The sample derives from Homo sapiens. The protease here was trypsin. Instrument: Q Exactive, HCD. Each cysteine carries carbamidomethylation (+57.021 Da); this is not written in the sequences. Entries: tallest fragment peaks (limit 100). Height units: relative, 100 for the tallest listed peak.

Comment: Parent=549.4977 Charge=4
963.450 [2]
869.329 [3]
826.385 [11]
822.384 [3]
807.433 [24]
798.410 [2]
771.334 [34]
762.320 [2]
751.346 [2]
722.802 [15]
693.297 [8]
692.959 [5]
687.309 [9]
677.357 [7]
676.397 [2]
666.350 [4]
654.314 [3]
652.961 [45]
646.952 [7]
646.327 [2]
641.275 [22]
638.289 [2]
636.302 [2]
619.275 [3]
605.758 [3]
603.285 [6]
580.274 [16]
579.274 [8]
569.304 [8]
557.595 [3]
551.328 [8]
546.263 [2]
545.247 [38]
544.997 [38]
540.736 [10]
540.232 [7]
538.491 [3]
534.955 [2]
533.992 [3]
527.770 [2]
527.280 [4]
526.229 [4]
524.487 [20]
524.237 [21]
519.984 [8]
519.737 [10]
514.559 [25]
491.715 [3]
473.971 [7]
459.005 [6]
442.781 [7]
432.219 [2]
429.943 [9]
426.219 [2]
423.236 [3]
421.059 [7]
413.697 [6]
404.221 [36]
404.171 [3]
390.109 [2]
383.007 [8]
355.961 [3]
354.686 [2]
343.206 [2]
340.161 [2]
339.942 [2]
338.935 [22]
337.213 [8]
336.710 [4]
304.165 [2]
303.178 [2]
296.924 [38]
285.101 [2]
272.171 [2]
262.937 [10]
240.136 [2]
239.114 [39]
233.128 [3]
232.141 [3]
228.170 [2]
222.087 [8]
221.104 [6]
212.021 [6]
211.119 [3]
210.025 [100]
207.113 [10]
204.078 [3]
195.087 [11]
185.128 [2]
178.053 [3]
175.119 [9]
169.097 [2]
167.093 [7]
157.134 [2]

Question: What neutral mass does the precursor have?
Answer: 2193.962 Da, i.e. (m/z − 1.00728) × 4.

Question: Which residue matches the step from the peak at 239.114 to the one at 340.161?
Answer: Gap: 101.047 | Match: threonine (T) | Residue mass: 101.048

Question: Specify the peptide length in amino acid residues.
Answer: 18 residues in total.

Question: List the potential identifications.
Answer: THTGEKPYACSHCDKTFR, probability 99%

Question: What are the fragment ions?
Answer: 175.12 y1 | 211.12 a2 | 221.10 b2-H2O | 239.11 b2 | 340.16 b3 | 404.17 y9^3 | 413.70 y6^2 | 423.24 y3 | 514.56 y12^3 | 524.24 y17^4 | 524.49 y17^4 M+1 | 526.23 b5 | 545.00 precursor-H2O^4 | 545.25 precursor-NH3^4 | 551.33 y4 | 605.76 y9^2 | 619.28 y15^3 | 636.30 b6-H2O | 641.28 y10^2 | 652.96 y16^3 | 654.31 b6 | 666.35 y5 | 722.80 y11^2 | 762.32 y12-H2O^2 | 771.33 y12^2 | 826.39 y6 | 963.45 y7